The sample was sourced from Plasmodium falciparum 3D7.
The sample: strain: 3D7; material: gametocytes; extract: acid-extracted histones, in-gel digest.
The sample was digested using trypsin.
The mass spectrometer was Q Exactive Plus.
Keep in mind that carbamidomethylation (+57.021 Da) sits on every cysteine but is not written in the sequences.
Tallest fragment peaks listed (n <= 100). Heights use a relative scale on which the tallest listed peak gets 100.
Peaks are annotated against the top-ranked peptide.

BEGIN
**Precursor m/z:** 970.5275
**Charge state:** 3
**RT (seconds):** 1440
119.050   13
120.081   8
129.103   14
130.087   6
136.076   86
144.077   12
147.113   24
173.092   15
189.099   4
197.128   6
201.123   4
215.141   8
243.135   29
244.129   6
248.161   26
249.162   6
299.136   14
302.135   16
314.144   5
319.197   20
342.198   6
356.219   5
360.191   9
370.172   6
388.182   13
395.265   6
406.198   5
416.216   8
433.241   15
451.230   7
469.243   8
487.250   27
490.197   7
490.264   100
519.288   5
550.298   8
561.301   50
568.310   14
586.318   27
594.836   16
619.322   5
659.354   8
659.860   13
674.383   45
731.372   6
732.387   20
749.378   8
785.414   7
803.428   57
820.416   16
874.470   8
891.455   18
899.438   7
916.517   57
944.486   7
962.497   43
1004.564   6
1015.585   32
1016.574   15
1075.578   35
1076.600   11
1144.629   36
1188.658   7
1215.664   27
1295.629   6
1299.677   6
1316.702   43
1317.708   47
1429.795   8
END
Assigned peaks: 147.113 -> y1 | 248.161 -> y2 | 319.197 -> y3 | 433.241 -> y4 | 490.264 -> y5 | 561.301 -> y6 | 674.383 -> y7 | 803.428 -> y8 | 916.517 -> y9 | 1015.585 -> y10 | 1144.629 -> y11 | 1215.664 -> y12 | 1316.702 -> y13 | 1429.795 -> y14 | 244.129 -> b3 | 416.216 -> b5 | 487.250 -> b6 | 586.318 -> b7 | 749.378 -> b8 | 820.416 -> b9 | 891.455 -> b10 | 962.497 -> b11 | 1075.578 -> b12 | 1188.658 -> b13 | 1317.708 -> b14 | 130.087 -> y1-NH3 | 785.414 -> y8-H2O | 469.243 -> b6-H2O | 568.310 -> b7-H2O | 731.372 -> b8-H2O | 944.486 -> b11-H2O | 1299.677 -> b14-H2O | 129.103 -> a2 | 173.092 -> int. TA | 197.128 -> int. LT-H2O | 215.141 -> int. LT | 243.135 -> int. LE | 302.135 -> int. TAE | 314.144 -> int. AGNA | 356.219 -> int. ILE | 406.198 -> int. LEY | 136.076 -> Imm-Y
Suggested sequence: VGSTAAVYAAAILEYLTAEVLELAGNATK
Match probability: 0.99
Modified residues: none
Elemental formula: C131H213N31O43
Monoisotopic mass: 2908.5434 Da
Precursor error: +5.9 ppm
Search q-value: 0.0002
Protein: Histone H2A (PF3D7_0320900, O97320)
Residues: 70-98
Taxon: Plasmodium falciparum
Measured neutral mass: 2908.561 Da